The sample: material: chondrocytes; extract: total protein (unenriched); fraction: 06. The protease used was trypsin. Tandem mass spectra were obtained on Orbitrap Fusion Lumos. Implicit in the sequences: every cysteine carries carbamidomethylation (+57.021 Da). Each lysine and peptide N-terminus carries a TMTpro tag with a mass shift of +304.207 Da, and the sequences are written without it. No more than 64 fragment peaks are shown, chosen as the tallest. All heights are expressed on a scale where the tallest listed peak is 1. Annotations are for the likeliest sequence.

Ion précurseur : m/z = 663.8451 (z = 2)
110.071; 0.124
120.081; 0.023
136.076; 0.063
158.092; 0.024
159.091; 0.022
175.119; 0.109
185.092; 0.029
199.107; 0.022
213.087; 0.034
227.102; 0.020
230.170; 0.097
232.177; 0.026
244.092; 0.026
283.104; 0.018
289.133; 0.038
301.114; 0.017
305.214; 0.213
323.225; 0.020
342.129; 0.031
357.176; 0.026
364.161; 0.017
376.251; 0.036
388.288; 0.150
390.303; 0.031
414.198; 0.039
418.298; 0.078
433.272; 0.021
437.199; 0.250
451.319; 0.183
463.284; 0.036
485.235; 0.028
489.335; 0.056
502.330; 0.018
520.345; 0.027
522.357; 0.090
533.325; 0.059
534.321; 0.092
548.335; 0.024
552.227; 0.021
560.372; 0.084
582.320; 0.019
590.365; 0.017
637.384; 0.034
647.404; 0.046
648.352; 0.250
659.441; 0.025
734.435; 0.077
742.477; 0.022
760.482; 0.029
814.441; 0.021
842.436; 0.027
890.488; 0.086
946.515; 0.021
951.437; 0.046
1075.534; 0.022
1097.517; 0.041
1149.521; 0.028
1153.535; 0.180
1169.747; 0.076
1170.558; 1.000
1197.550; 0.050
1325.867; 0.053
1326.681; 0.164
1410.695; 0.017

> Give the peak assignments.
158.092: y(1)-NH3
175.119: y(1)
289.133: y(2)-NH3
305.214: tag ion
376.251: b(1)
437.199: y(3)
463.284: b(2)
534.321: b(3)
552.227: y(4)
647.404: b(4)
890.488: b(6)
951.437: y(8)
1326.681: prec

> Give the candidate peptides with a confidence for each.
ASALQDMMR
Conf.: 99%
Alternative assignments: none found

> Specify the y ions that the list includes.
y1, y3, y4 and y8.